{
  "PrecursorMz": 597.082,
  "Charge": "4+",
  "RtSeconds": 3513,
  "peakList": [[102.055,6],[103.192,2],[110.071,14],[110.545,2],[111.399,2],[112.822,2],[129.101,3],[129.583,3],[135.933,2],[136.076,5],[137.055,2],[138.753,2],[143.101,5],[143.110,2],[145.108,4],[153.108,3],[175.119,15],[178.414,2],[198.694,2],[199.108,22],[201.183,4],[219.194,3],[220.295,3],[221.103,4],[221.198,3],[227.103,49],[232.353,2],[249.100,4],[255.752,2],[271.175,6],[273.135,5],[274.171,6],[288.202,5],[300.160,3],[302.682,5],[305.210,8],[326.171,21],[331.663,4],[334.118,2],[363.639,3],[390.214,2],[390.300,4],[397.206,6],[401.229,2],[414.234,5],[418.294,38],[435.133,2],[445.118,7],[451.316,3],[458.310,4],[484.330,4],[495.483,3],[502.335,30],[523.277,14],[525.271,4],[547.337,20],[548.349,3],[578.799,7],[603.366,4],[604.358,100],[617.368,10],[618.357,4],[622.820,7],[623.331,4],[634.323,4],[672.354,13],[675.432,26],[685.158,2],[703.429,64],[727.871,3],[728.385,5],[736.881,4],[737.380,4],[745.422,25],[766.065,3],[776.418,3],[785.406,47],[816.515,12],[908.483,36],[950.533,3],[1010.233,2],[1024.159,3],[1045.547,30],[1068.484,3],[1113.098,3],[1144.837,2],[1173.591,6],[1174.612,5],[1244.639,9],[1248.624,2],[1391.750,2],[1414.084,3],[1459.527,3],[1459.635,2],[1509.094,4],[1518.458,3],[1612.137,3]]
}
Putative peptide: [+304.2054]-LEGVLPEVAQHYQDTLIR (firm, 99%)
Elemental formula: C100[13C]7H173N28[15N]O32; Calculated monoisotopic mass: 2384.3007 Da; Bond coverage: 16 of 17; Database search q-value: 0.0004; Protein match: IQ motif containing GTPase activating protein 1 (Iqgap1, A0A8I6AJK7); Protein positions: 687-704; Measured neutral mass: 2384.299 Da; Residues whose order the peaks leave open: T15-L16
Peak assignments: 102.055 [immonium E] | 110.071 [immonium H] | 136.076 [immonium Y] | 175.119 [y1] | 199.108 [internal PE-CO] | 227.103 [internal PE] | 271.175 [y2-NH3] | 288.202 [y2] | 300.160 [internal EVA] | 305.210 [tag ion] | 326.171 [internal PEV] | 390.300 [a1] | 397.206 [internal PEVA] | 418.294 [b1] | 484.330 [y4-H2O] | 502.335 [y4] | 523.277 [y8++] | 525.271 [internal PEVAQ] | 547.337 [b2] | 548.349 [b2 isotope] | 578.799 [y9-NH3++] | 604.358 [b3] | 617.368 [y5] | 622.820 [y10++] | 623.331 [y10++ isotope] | 672.354 [y11++] | 675.432 [a4] | 703.429 [b4] | 727.871 [y12-H2O++] | 728.385 [y6-NH3] | 736.881 [y12++] | 737.380 [y12++ isotope] | 745.422 [y6] | 785.406 [y13++] | 816.515 [b5] | 908.483 [y7] | 1045.547 [y8] | 1173.591 [y9] | 1174.612 [y9 isotope] | 1244.639 [y10]

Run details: The sample was obtained from Rattus rattus. Conditions of this sample: material: INS-1E insulinoma cells; strain: INS-1E. Digestion protease: trypsin. Instrument: LTQ Orbitrap Velos, HCD.